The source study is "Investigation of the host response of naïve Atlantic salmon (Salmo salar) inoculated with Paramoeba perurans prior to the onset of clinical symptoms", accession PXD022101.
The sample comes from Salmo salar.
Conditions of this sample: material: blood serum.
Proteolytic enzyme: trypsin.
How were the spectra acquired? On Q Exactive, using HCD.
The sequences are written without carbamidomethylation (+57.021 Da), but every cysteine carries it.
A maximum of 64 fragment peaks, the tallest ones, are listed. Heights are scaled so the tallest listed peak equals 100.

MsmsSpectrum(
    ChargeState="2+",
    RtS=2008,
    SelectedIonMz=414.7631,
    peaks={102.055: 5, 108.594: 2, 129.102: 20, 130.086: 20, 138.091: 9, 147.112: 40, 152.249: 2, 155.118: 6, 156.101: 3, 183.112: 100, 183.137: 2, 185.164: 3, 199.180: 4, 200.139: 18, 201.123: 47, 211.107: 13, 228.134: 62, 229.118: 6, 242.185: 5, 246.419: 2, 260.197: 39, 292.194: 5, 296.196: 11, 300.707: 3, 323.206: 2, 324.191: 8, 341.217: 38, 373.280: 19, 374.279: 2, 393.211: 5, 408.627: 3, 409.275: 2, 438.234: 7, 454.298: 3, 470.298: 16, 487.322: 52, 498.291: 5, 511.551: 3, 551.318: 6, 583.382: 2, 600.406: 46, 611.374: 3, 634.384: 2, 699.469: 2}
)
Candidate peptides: {"EVLNILK": "35%", "EVLNLLK": "30%", "EVINLIK": "30%"}
Identified fragments, assuming the first: 228.134 (internal-LN) | 487.322 (y4+) | 201.123 (a2+) | 600.406 (y5+) | 147.112 (y1+) | 260.197 (y2+) | 341.217 (internal-LNI) | 129.102 (y1-H2O+) | 130.086 (y1-NH3+) | 373.280 (y3+) | 200.139 (internal-LN-CO) | 470.298 (y4-NH3+) | 211.107 (b2-H2O+) | 324.191 (b3-H2O+) | 438.234 (b4-H2O+) | 229.118 (b2+) | 551.318 (b5-H2O+) | 242.185 (y2-H2O+) | 102.055 (a1+) | 292.194 (y5-NH3++) | 300.707 (y5++) | 454.298 (internal-LNIL) | 583.382 (y5-NH3+) | 699.469 (y6+)